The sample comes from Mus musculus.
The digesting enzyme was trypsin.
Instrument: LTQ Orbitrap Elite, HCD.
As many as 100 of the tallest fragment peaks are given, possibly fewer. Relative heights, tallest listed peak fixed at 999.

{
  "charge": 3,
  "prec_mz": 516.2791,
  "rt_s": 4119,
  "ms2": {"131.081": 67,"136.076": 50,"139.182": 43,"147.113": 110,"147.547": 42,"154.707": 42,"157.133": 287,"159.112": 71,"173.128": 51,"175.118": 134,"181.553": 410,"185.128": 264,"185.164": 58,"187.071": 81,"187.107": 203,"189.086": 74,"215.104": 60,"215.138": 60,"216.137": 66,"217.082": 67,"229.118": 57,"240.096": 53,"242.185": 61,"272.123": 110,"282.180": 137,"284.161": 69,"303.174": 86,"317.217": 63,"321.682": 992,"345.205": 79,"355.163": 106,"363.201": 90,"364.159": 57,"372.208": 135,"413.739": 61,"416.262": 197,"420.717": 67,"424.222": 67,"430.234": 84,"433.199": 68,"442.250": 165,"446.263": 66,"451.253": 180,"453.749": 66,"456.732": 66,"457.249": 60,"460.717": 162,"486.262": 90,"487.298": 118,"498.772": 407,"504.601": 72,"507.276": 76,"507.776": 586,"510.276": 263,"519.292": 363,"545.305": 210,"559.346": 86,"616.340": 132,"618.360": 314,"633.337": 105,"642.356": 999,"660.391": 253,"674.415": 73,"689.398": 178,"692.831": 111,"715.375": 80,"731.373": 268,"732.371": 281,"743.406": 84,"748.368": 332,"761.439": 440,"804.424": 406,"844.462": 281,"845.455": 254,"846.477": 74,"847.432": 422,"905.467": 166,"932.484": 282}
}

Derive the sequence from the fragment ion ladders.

Neutral precursor mass: 1545.815 Da, from m/z 516.2791 at charge 3+.

Starting from water plus a proton (19.018), the y series reads from the C-terminus:
y1 175.118: +156.100 = R
y2 303.174: +128.056 = Q
y3 416.262: +113.088 = L/I
y4 545.305: +129.043 = E
y5 642.356: +97.051 = P
y6 743.406: +101.050 = T
From: last y ion; to: whole peptide (MH+); difference: 803.42 = an open gap

From the N-terminus, the b series, with one proton (1.007) as its origin:
b? 519.292: +518.285 = an open gap
b? 618.360: +99.068 = V
b? 689.398: +71.038 = A
b? 804.424: +115.026 = D
b? 905.467: +101.043 = T

These singly charged ions give only part of the sequence: <gap 518.285>VADTPELQR. I and L are not distinguished.

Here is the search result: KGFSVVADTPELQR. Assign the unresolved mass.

KGFSV weighs 518.285, for the gap of 518.285.
Peptide mass: 1545.815 Da (calculated).

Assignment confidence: 0.99
Peak identities:
mz,ion
175.118,y1
303.174,y2
416.262,y3
545.305,y4
642.356,y5
321.682,y5(2+)
743.406,y6
372.208,y6(2+)
519.292,b5
618.360,b6
689.398,b7
345.205,b7(2+)
804.424,b8
905.467,b9
363.201,y6-H2O(2+)
420.717,y7-H2O(2+)
510.276,precursor-H2O(3+)